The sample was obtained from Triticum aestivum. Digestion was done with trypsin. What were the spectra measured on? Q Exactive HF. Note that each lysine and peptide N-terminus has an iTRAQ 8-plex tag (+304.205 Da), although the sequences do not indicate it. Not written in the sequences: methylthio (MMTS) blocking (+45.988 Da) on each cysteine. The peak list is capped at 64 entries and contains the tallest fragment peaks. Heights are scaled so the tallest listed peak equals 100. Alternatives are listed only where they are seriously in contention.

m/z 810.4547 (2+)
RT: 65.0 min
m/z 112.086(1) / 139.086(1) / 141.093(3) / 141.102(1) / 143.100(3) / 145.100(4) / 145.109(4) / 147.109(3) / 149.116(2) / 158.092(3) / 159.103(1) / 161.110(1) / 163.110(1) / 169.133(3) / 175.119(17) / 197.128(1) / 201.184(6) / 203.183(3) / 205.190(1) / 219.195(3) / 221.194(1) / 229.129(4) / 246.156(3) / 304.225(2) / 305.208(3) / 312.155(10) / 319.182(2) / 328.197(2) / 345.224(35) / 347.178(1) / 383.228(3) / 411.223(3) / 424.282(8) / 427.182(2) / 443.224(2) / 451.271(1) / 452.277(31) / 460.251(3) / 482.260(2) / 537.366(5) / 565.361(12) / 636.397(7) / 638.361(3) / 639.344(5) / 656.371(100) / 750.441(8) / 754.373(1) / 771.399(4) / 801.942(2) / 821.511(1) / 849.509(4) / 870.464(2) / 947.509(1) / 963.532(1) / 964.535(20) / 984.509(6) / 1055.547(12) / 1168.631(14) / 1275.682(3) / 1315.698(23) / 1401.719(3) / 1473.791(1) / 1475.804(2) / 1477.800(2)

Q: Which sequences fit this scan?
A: FLANVDPVDVAR
ID confidence: high, 99%

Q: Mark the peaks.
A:
656.371	y6
345.224	y3
452.277	b1
964.535	b6
175.119	y1
1168.631	y11
565.361	b2
1055.547	y10
312.155	VDP internal
750.441	b4
424.282	a1
636.397	b3
984.509	y9
639.344	y6-NH3
537.366	a2
849.509	b5
771.399	y7
229.129	y2-NH3
1275.682	b9
638.361	y6-H2O
246.156	y2
411.223	VDPV internal
158.092	y1-NH3
460.251	y4
169.133	PV-CO internal
443.224	y4-NH3
482.260	PVDVA internal
870.464	y8
801.942	prec-NH3++
427.182	DPVD internal
328.197	y3-NH3
754.373	y7-NH3
112.086	immonium R-NH3
947.509	b6-NH3
197.128	PV internal

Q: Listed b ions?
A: b1, b2, b3, b4, b5, b6 and b9.